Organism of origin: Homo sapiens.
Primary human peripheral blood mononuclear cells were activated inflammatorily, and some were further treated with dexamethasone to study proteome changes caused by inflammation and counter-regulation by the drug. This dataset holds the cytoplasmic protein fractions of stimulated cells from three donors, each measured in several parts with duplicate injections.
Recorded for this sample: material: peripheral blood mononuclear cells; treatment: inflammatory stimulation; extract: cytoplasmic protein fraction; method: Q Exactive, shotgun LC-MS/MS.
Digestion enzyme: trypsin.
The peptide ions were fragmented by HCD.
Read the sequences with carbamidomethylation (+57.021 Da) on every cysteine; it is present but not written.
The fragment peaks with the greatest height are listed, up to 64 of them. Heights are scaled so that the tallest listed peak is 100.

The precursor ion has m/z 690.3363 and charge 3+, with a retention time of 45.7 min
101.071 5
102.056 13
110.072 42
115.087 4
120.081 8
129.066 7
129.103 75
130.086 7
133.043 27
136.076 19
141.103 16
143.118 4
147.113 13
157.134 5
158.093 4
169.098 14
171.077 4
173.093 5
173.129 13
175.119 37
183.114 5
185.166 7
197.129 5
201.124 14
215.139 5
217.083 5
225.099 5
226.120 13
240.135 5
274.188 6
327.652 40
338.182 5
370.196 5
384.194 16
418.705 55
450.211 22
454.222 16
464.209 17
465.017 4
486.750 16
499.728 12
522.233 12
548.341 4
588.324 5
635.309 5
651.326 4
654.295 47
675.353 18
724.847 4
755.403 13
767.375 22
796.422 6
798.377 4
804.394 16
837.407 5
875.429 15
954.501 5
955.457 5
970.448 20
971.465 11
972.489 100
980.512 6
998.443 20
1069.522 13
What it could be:
#1 SRHSADICAVPAESHIYR	confident
Modifications: only the fixed ones
Calculated monoisotopic mass: 2067.9909 Da
Explained intensity: 60%
Backbone bonds with an ion: 11 of 17
Protein's organism: Homo sapiens
Neutral mass: 2067.987 Da
Residues whose order the peaks leave open: S1-D6, H15-I16
Peak labels: 972.489 [y8], 654.295 [b6], 110.072 [imm H], 327.652 [b6++], 175.119 [y1], 133.043 [imm C(cam)], 767.375 [b7], 970.448 [a9], 998.443 [b9], 136.076 [imm Y], 675.353 [y5], 464.209 [b8++], 804.394 [y6], 141.103 [internal-PA-CO], 486.750 [y8++], 384.194 [b7++], 875.429 [y7], 169.098 [internal-PA], 102.056 [imm E], 522.233 [b5-NH3], 499.728 [b9++], 197.129 [internal-VP], 225.099 [internal-HS], 338.182 [y2], 635.309 [internal-PAESHI], 955.457 [y8-NH3], 588.324 [y4], 217.083 [internal-ES], 158.093 [y1-NH3]